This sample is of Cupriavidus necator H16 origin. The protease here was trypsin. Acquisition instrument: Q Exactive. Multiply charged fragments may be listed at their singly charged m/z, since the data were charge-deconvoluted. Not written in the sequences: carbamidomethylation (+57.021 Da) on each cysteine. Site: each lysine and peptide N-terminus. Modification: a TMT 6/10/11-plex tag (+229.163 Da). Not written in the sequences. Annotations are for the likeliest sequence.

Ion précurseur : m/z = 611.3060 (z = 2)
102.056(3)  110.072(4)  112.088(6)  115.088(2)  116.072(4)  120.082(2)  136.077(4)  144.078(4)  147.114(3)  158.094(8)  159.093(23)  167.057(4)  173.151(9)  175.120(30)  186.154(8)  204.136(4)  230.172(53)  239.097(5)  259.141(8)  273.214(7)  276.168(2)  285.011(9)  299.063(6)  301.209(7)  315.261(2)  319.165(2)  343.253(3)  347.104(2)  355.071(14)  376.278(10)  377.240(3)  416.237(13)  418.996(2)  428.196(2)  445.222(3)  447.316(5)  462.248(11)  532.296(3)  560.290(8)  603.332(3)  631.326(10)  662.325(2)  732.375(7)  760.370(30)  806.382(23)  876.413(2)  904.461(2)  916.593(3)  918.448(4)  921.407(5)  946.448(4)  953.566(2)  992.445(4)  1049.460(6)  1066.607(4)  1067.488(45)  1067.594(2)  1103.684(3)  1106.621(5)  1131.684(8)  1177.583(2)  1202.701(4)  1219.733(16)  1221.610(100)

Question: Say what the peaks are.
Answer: 175.120 is y1, 276.168 is y2, 462.248 is y3, 662.325 is y5, 806.382 is y7, 921.407 is y8, 301.209 is b1, 416.237 is b2, 560.290 is b4, 631.326 is b5, 760.370 is b6, 946.448 is b7, 158.094 is y1-NH3, 259.141 is y2-NH3, 445.222 is y3-NH3, 273.214 is a1, 532.296 is a4, 603.332 is a5, 732.375 is a6, 1221.610 is precursor, 102.056 is immonium E, 112.088 is immonium R-NH3, 159.093 is immonium W, 230.172 is tag ion

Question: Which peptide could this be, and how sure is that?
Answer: ADGSAEWTR, probability 99%

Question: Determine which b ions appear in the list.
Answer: b1, b2, b4, b5, b6 and b7.

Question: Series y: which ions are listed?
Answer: y1, y2, y3, y5, y7 and y8.

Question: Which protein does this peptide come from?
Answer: Glutathione-dependent peroxiredoxin (H16_A3267, Q0K6N0), residues 106 to 114.